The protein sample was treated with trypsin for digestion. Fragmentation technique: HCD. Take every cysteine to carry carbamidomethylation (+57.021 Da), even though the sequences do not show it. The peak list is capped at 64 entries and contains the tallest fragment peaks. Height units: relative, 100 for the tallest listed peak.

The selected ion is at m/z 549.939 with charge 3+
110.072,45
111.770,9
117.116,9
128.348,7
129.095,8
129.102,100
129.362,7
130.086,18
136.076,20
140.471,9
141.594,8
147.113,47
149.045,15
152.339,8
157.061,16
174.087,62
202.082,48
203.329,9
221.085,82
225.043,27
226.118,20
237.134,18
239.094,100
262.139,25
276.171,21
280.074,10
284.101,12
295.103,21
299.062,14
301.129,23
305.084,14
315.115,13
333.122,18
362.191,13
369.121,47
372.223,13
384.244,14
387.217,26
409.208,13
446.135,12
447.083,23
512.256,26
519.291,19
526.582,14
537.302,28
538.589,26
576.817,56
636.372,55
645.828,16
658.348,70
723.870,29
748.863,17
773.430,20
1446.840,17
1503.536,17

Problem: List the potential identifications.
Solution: NSMYHNKHVFKDK (near certain, 99%)

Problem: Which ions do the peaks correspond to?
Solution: y1 = 147.113, y2 = 262.139, y4 = 537.302, y5 = 636.372, y6 = 773.430, y6 2+ = 387.217, y9 2+ = 576.817, y10 2+ = 658.348, y11 2+ = 723.870, b2 = 202.082, b3 = 333.122, y1-H2O = 129.102, y1-NH3 = 130.086, y3-H2O = 372.223, y4-H2O = 519.291, b3-H2O = 315.115, a2 = 174.087, HV internal = 237.134, FK internal = 276.171, YH internal = 301.129, imm H = 110.072, imm Y = 136.076

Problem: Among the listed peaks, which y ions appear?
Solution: y1, y2, y4, y5, y6, y9, y10 and y11.